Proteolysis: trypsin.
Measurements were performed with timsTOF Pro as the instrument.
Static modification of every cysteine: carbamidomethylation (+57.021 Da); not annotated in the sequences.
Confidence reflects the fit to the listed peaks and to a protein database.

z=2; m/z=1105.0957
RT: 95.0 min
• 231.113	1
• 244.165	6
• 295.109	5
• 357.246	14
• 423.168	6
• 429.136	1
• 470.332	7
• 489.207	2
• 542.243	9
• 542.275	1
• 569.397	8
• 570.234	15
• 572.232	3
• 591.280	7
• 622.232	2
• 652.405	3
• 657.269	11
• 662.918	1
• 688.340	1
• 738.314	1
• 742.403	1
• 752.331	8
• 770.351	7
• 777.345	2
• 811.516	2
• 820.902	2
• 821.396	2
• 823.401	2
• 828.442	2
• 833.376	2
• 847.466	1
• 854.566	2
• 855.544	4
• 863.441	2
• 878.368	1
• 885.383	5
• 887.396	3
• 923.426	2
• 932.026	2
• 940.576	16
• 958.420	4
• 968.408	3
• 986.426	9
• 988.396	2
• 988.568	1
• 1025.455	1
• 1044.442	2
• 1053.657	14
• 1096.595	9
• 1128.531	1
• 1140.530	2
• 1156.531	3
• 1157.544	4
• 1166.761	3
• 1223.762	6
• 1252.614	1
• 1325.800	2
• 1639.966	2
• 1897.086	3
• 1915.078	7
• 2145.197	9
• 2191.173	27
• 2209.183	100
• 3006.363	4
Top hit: FM[Oxidation]QFSLDTGILSGNIVILPK (very strong, 99%)
Modified residues: oxidation on M2; Chemical formula: C102H165N23O29S; Calculated mass: 2208.1864 Da; Precursor error: -4.3 ppm; Matched intensity: 73%; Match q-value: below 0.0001; Residues whose order the peaks leave open: F1-M2, S12-I15, P19-K20
Matched peaks:
231.113	b2-CH4SO
244.165	y2
295.109	b2
357.246	y3
423.168	b3
470.332	y4
542.243	a4
569.397	y5
570.234	b4
657.269	b5
662.918	y13^2
752.331	b6-H2O
770.351	b6
885.383	b7
940.576	y9
968.408	b8-H2O
986.426	b8
1025.455	b9-H2O
1053.657	y10
1096.595	p-NH3^2
1128.531	a10
1156.531	b10
1157.544	b10 isotope
1166.761	y11
1223.762	y12
1252.614	b11-NH3
1639.966	y16
1897.086	y18-H2O
1915.078	y18
2209.183	p